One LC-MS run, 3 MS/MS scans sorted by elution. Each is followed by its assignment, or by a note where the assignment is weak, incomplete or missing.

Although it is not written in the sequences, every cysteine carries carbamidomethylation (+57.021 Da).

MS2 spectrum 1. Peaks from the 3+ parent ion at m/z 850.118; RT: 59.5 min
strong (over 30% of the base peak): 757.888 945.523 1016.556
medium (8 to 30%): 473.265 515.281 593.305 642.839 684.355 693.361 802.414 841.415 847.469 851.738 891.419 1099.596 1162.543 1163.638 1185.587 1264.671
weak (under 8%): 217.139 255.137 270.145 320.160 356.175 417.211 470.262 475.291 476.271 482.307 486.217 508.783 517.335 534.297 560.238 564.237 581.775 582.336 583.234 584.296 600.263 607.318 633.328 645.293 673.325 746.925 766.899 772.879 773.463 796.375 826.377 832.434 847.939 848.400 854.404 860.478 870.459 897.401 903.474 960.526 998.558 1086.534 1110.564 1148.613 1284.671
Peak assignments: 255.14 -> b2, 270.15 -> int. APT, 320.16 -> int. TFA, 356.18 -> b3, 417.21 -> int. TFAP, 470.26 -> int. PTGLT, 473.27 -> y9(2+), 476.27 -> y4, 508.78 -> y10(2+), 560.24 -> b5, 584.30 -> b11-H2O(2+), 593.31 -> b11(2+), 642.84 -> b12(2+), 673.33 -> b6, 684.36 -> b13-H2O(2+), 693.36 -> b13(2+), 757.89 -> b14-H2O(2+), 766.90 -> b14(2+), 802.41 -> b15(2+), 945.52 -> y9, 998.56 -> y10-H2O, 1016.56 -> y10, 1086.53 -> b10, 1163.64 -> y11, 1185.59 -> b11, 1264.67 -> y12, 1284.67 -> b12
Call: (+26.02)-VETGM(+15.99)IKPGMVVTFAPTGLTTEVK
ID confidence: 0.35

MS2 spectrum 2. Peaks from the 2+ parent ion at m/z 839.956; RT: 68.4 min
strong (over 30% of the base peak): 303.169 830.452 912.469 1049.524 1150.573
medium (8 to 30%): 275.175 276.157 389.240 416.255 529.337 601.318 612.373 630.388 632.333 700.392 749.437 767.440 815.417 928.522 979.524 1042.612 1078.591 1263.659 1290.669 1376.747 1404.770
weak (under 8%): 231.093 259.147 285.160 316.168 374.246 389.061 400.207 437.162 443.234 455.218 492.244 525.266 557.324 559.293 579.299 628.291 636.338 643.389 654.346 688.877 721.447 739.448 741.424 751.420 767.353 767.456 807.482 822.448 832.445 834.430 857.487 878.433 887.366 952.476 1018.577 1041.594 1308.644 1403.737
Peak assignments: 275.18 -> a2, 276.16 -> y2, 285.16 -> b2-H2O, 303.17 -> b2, 374.25 -> int. FLL, 389.24 -> y3, 416.26 -> b3, 525.27 -> y9(2+), 529.34 -> b4, 601.32 -> y5, 612.37 -> b5-H2O, 630.39 -> b5, 632.33 -> y11(2+), 688.88 -> y12(2+), 700.39 -> y6, 739.45 -> a6, 749.44 -> b6-H2O, 767.44 -> b6, 815.42 -> y7, 912.47 -> y8, 979.52 -> b8, 1049.52 -> y9, 1078.59 -> b9, 1150.57 -> y10, 1263.66 -> y11, 1290.67 -> b11, 1376.75 -> y12, 1403.74 -> b12
Call: (+42.01)-LFLLTHPDVPDIEK
ID confidence: 0.80

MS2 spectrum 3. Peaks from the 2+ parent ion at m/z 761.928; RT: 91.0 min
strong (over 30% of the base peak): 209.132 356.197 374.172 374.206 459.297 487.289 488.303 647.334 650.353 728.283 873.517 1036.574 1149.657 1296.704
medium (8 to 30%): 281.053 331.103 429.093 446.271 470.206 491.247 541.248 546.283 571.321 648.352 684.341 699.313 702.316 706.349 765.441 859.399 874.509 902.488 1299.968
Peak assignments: 209.13 -> b2-H2O, 356.20 -> b3-H2O, 374.21 -> b3, 459.30 -> a4, 487.29 -> b4, 546.28 -> y5, 647.33 -> y6, 650.35 -> b5, 873.52 -> y8, 1036.57 -> y9, 1149.66 -> y10, 1296.70 -> y11
Call: (+26.02)-LSFLYLITGNLDK
ID confidence: 0.90

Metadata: The sample material stems from Arabidopsis thaliana. Recorded for this sample: extract: IgG bead affinity purification, in-gel tryptic digest. Digestion was done with trypsin. Spectra were acquired on maXis.